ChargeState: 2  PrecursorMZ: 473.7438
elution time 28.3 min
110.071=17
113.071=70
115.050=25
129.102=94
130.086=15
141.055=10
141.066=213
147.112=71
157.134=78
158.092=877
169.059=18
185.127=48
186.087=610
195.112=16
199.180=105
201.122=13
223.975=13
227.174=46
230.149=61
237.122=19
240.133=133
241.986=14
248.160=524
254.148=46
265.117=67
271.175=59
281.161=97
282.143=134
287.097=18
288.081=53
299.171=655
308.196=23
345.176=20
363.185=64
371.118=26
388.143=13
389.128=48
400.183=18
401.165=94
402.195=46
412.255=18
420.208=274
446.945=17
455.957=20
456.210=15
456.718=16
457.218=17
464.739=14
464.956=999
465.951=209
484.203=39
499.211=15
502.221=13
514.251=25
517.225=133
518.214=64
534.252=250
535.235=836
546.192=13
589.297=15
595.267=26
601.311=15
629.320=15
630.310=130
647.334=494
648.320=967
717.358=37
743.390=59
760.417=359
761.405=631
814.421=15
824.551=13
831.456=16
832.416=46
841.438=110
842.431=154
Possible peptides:
1. NALLN[Deamidated]GDTK, probability 0.99
PTMs: deamidation on N5 | Theoretical neutral mass: 945.4767 Da | Explained intensity: 65% | From protein: BTB/POZ domain-containing protein 9 (BTBD9, Q96Q07) | Taxon: Homo sapiens | Order not fixed by the main ion series: N1-A2
Marked peaks: 129.102 [y1-H2O], 130.086 [y1-NH3], 147.112 [y1], 157.134 [int(AL-CO)], 158.092 [a2], 169.059 [b2-NH3], 185.127 [int(AL)], 186.087 [b2], 199.180 [int(LL-CO)], 227.174 [int(LL)], 230.149 [y2-H2O], 248.160 [y2], 271.175 [a3], 281.161 [b3-H2O], 282.143 [b3-NH3], 288.081 [int(N[Deamidated]GD)], 299.171 [b3], 345.176 [y3-H2O], 363.185 [y3], 389.128 [int(N[Deamidated]GDT)], 401.165 [int(LN[Deamidated]GD)], 402.195 [y4-H2O], 412.255 [b4], 420.208 [y4], 464.739 [p-H2O(2+)], 517.225 [y5-H2O], 518.214 [y5-NH3], 535.235 [y5], 630.310 [y6-H2O], 648.320 [y6], 743.390 [y7-H2O], 761.405 [y7], 814.421 [y8-H2O]

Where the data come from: Sample origin: Homo sapiens. The peptides come from proteins digested with trypsin. Fragmentation was carried out by HCD.